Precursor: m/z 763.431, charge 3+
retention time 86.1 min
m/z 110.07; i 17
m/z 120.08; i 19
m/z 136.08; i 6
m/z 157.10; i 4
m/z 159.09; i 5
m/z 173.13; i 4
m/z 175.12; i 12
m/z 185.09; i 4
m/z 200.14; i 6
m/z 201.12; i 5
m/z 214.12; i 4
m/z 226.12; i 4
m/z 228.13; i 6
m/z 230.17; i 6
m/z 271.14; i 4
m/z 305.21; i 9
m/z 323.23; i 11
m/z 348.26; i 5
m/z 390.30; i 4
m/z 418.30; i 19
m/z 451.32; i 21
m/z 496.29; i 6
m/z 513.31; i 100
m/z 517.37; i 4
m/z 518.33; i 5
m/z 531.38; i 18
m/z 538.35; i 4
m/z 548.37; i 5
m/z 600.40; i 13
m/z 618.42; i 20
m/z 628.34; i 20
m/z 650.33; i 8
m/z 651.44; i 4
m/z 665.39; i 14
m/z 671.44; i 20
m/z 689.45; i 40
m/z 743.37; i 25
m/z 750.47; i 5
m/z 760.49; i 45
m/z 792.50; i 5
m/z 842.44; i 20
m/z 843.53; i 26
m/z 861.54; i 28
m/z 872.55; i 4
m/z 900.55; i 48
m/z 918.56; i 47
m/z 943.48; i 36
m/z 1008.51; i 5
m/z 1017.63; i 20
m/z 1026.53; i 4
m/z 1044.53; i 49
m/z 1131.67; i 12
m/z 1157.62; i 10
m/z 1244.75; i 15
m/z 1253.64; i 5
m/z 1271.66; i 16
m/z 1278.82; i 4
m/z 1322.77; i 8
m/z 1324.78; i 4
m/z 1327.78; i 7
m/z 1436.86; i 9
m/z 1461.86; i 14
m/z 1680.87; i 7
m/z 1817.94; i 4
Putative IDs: {"(tmtpro)-LISAATGVNLTTVDDPIQR": "high"}
Modified residues: a TMTpro tag on the N-terminus | Formula: C93[13C]7H171N25[15N]2O33 | Theoretical neutral mass: 2287.2708 Da | Intensity explained: 78% | Protein match: HECT and RLD domain containing E3 ubiquitin protein ligase family member 1 (Herc1, A0A0G2JTT6) | Protein's organism: Rattus norvegicus | Observed mass: 2287.271 Da | Order not shown by the fragments: P16-Q18
What each peak is: 513.31: y4 | 1044.53: y9 | 900.55: b7-H2O | 918.56: b7 | 760.49: b5 | 689.45: b4 | 943.48: y8 | 861.54: b6 | 843.53: b6-H2O | 743.37: y6 | 671.44: b4-H2O | 842.44: y7 | 628.34: y5 | 618.42: b3 | 1017.63: b8 | 418.30: b1 | 531.38: b2 | 1271.66: y11 | 1244.75: b10 | 600.40: b3-H2O | 175.12: y1 | 1131.67: b9 | 1157.62: y10 | 305.21: cleaved tag | 1327.78: b11-H2O | 200.14: internal-NL-CO | 496.29: y4-NH3 | 228.13: internal-NL | 1253.64: y11-H2O | 201.12: internal-IS | 390.30: a1 | 173.13: internal-IS-CO | 214.12: internal-VN | 157.10: internal-GV | 271.14: internal-GVN | 1026.53: y9-H2O

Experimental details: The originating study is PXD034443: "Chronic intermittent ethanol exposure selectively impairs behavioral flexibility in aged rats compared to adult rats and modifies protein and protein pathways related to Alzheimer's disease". In terms of species, the sample is from Rattus norvegicus. Experimental condition: material: hippocampus; time: aged (70 weeks old at start); tmt mix: ethanol gavage and water gavage rats; fraction: 9. Digestion: trypsin. Mass spectrometer used: Q Exactive HF.